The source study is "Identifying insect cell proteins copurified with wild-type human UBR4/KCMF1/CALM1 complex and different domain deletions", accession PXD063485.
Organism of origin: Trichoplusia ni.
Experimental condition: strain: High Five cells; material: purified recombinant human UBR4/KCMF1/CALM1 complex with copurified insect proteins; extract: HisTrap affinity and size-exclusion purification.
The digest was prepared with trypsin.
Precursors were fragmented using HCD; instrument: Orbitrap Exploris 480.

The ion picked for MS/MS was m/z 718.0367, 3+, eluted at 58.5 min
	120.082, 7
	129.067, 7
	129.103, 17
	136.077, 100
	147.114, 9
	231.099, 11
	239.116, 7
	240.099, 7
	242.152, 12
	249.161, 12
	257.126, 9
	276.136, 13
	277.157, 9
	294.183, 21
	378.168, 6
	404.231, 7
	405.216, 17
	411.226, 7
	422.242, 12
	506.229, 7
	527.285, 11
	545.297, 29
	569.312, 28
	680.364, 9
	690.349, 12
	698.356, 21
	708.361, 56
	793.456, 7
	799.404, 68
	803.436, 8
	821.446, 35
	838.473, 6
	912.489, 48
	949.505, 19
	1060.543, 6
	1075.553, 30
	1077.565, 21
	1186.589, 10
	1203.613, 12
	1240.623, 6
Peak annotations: 147.114 = y1, 294.183 = y2, 422.242 = y3, 569.312 = y4, 698.356 = y5, 799.404 = y6, 912.489 = y7, 1075.553 = y8, 1203.613 = y9, 545.297 = b5, 708.361 = b6, 821.446 = b7, 411.226 = b7^2, 949.505 = b8, 1077.565 = b9, 1240.623 = b10, 129.103 = y1-18, 277.157 = y2-17, 404.231 = y3-18, 405.216 = y3-17, 1186.589 = y9-17, 527.285 = b5-18, 690.349 = b6-18, 803.436 = b7-18, 1060.543 = b9-17, 680.364 = a6, 793.456 = a7, 231.099 = int(TE), 242.152 = int(LQ), 257.126 = int(QQ), 276.136 = int(FQ), 378.168 = int(TEF), 506.229 = int(TEFQ), 120.082 = immonium F, 136.077 = immonium Y
Hits:
1. KTDTVYLQQYLTEFQFK (99%)
Formula: C101H150N22O30
Mass error: -0.3 ppm
Cleavages seen: 12 of 16
Measured neutral mass: 2151.088 Da